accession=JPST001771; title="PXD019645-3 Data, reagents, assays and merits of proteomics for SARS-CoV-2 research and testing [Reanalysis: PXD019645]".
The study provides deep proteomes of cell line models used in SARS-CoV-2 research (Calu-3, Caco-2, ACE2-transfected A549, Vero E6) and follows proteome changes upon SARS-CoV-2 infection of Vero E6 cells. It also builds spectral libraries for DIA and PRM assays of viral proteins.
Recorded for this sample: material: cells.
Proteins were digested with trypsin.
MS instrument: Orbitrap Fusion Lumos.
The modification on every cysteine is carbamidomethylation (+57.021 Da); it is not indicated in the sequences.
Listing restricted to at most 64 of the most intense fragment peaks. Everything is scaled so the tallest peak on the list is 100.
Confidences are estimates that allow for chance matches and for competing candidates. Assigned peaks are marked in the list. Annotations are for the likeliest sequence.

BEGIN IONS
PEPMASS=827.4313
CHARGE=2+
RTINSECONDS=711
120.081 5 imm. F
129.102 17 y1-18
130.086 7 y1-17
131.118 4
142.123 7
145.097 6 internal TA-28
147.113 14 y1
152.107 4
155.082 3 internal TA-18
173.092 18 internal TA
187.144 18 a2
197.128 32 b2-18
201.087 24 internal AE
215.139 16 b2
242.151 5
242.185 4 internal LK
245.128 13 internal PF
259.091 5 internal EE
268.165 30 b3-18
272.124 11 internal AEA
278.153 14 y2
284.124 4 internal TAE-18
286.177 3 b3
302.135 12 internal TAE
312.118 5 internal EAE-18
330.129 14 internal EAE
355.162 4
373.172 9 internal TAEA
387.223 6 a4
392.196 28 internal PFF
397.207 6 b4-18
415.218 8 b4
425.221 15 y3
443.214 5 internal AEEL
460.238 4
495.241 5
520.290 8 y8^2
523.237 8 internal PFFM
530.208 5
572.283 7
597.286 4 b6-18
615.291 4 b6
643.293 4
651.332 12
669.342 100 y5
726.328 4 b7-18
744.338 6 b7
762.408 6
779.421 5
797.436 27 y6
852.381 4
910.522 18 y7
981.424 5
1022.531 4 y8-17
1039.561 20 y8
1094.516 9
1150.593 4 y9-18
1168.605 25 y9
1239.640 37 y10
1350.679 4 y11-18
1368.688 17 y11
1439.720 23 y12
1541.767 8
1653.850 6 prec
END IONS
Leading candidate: LTAEAEELKPFFMK (prob. 99%)
PTMs: none | Calculated monoisotopic mass: 1652.8484 Da | Backbone bonds with an ion: 11 of 13 | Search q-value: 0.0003 | Precursor neutral mass: 1652.848 Da | Residues whose order the peaks leave open: L1-T2, P10-F11